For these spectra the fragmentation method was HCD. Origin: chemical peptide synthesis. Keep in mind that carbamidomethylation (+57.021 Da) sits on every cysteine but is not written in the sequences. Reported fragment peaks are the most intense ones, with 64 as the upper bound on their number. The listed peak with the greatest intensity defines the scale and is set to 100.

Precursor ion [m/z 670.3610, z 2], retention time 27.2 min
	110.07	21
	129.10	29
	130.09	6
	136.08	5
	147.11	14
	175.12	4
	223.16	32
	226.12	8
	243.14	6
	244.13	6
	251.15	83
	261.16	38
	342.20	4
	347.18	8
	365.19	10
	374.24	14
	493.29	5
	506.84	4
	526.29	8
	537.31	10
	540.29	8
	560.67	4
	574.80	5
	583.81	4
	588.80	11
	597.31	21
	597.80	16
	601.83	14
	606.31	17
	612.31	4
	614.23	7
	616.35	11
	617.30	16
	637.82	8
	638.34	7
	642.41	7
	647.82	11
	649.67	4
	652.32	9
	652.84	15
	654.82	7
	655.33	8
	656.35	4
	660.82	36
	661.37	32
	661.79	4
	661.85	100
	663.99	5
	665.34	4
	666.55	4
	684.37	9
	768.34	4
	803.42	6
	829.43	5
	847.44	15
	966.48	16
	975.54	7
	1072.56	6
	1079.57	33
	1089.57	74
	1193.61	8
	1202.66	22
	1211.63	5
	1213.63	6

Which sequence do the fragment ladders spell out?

Neutral mass 1338.707 Da (precursor m/z 670.3610, 2+).

The y-ion series, read from the C-terminus, with a start of 19.018 (water plus a proton):
y1 147.11: +128.09 = K
y2 261.16: +114.05 = N
y3 374.24: +113.08 = L/I
y4 537.31: +163.07 = Y
y5 684.37: +147.06 = F
y6 847.44: +163.07 = Y
y7 975.54: +128.10 = K
y8 1089.57: +114.03 = N
y9 1202.66: +113.09 = L/I
From the final y ion to the full peptide (MH+): 137.05 = H

Reading from the N-terminal end, the b series starts at a proton (1.007):
b2 251.15: +250.14 = maybe H + L/I; order not shown
b3 365.19: +114.04 = N
b4 493.29: +128.10 = K
b5 656.35: +163.06 = Y
b6 803.42: +147.07 = F
b7 966.48: +163.06 = Y
b8 1079.57: +113.09 = L/I
b9 1193.61: +114.04 = N
Spacing between the final b ion and MH+ minus water: 128.09 = K

The spectrum is assigned to HLNKYFYLNK, calculated mass 1338.708 Da. Caveat: nothing in these steps tells L from I.

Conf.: almost certain
Assignments:
661.85,parent-NH3^2
251.15,b2
1089.57,y8
261.16,y2
1079.57,b8
223.16,a2
129.10,y1-H2O
1202.66,y9
110.07,imm H
597.31,b9^2
966.48,b7
847.44,y6
374.24,y3
601.83,y9^2
147.11,y1
588.80,b9-NH3^2
537.31,y4
365.19,b3
684.37,y5
1193.61,b9
347.18,b3-H2O
540.29,b8^2
638.34,b5-H2O
975.54,y7
803.42,b6
1072.56,y8-NH3
243.14,y2-H2O
244.13,y2-NH3
130.09,y1-NH3
493.29,b4
136.08,imm Y
656.35,b5